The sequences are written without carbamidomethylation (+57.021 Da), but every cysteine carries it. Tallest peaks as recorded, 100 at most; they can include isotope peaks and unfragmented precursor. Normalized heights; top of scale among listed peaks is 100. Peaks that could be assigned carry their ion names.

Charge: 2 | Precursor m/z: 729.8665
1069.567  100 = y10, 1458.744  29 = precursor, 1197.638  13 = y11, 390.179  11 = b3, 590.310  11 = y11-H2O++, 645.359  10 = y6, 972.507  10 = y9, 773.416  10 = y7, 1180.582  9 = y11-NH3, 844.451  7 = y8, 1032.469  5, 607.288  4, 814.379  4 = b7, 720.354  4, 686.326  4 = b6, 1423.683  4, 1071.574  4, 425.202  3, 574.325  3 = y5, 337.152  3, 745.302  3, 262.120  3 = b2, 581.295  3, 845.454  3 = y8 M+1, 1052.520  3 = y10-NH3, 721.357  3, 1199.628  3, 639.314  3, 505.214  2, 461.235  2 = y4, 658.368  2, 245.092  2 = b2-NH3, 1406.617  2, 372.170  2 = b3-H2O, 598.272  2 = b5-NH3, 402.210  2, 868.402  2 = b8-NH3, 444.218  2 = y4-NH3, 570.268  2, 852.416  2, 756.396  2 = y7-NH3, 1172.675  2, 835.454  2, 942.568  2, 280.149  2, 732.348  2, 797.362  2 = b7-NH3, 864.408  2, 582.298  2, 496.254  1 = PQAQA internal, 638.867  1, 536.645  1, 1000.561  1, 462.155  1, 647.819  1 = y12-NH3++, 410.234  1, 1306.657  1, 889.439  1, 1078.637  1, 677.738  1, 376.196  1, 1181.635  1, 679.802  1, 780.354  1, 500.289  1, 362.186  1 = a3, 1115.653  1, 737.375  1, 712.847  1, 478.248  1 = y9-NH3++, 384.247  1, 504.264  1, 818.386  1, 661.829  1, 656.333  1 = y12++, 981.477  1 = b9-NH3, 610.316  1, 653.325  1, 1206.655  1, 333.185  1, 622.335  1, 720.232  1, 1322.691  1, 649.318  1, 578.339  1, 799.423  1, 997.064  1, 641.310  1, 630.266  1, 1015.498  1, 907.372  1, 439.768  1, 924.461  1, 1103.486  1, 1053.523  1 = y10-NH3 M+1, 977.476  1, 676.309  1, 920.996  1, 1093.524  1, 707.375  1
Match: FNQPQAQALQDAK (0.90)
Chemical formula: C63H99N19O21; Intensity explained: 69%; Bonds covered: 9 of 12; Neutral mass: 1457.718 Da

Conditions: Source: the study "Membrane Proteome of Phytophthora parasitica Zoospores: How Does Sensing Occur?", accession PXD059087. Sample origin: Phytophthora nicotianae. Flagella and cell bodies separated, membrane proteins enriched (Mem-PER kit), SDS-PAGE gel bands trypsin-digested, C18 desalted; nanoElute C18 Aurora column, timsTOF Pro, positive DDA-PASEF, PEAKS label-free quantification. Experimental condition: material: zoospore flagella membrane fraction; time: zoospore stage; medium: V8 liquid medium, then 2% water agar for 7 days, zoospores released in water; extract: membrane-enriched (Mem-PER), SDS-PAGE gel band in-gel tryptic digest. Proteolysis was carried out with trypsin. What were the spectra measured on? timsTOF Pro.